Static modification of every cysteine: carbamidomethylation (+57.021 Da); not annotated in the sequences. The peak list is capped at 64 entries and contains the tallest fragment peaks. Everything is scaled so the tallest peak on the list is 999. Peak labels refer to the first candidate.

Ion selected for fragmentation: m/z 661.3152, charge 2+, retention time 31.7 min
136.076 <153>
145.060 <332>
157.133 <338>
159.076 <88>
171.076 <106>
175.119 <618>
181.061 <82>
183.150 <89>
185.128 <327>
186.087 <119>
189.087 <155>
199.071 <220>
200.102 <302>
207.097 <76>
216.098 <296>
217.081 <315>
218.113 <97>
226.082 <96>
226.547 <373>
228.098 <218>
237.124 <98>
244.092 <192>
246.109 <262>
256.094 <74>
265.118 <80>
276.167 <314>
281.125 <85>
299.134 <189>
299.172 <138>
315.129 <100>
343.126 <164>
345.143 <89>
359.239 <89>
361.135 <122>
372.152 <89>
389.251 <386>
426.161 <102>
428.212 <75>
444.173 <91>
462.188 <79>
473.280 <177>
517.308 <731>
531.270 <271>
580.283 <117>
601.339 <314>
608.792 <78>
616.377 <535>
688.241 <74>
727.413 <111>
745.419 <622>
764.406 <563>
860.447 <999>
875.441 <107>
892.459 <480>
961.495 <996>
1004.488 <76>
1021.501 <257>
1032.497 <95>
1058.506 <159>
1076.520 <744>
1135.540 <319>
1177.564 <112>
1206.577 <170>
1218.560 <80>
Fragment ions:
y1 +R: 175.12
y2 +T: 276.17
y3 +L: 389.25
y4 +Q: 517.31
y5 +V: 616.38
y6 +E: 745.42
y7 +D: 860.45
y8 +T: 961.50
y9 +D: 1076.52
y10 +T: 1177.56
b2 +SG: 145.06
b3 +T: 246.11
b4 +D: 361.14
y6-H2O: 727.41
y9-H2O: 1058.51
y10-H2O^2: 580.28
y11-H2O^2: 608.79
b3-H2O: 228.10
b4-H2O: 343.13
b5-H2O: 444.17
b7-H2O: 688.24
a3: 218.11
internal GT: 159.08
internal TD-CO: 189.09
internal TD-H2O: 199.07
internal TD: 217.08
Top hit: SGTDTDEVQLTR [99%]
Modified residues: none
Molecular formula: C52H88N16O24
Theoretical neutral mass: 1320.6157 Da
Precursor error: +0.1 ppm
Species: Fervidobacterium changbaicum
Observed mass: 1320.616 Da
Order not shown by the fragments: S1-G2
Probably co-isolated: IANEQYQNAIR/2 at m/z 660.34, with b2 185.13, b3 299.17, y3 359.24, b4 428.21, y4 473.28, y5 601.34, y6 764.41, y7 892.46, y8 1021.50, y9 1135.54, y10 1206.58

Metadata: In terms of species, the sample is from Fervidobacterium changbaicum. The sample: strain: CBS-1; genome: CP026721. The enzyme used for digestion was trypsin. MS/MS acquired on Orbitrap Exploris 480.